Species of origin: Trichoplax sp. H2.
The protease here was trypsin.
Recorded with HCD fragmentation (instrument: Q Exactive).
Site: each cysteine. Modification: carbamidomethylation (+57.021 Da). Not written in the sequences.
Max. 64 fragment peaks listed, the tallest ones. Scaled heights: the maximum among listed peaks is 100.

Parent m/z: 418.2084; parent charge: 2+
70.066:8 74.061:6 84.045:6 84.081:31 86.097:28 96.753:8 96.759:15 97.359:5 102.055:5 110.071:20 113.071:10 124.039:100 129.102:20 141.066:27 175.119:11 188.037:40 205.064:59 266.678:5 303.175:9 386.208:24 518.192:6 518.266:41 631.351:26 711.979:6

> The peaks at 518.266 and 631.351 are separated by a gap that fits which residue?
Between the peaks lies a gap of 113.085, matching leucine or isoleucine (L/I), for which the residue mass is 113.084.

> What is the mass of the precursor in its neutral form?
834.402 Da, from (m/z − 1.00728) × 2.

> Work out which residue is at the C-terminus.
Residue: arginine (R).

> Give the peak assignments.
y1 175.119, y2 303.175, y4 518.266, y5 631.351, b2 205.064, b2-CH4SO 141.066, parent-CH4SO(2+) 386.208, imm Q-NH3 84.045, imm L/I 86.097

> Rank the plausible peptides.
GM(+15.99)LSQQR [high]

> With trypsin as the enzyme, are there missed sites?
Count: 0.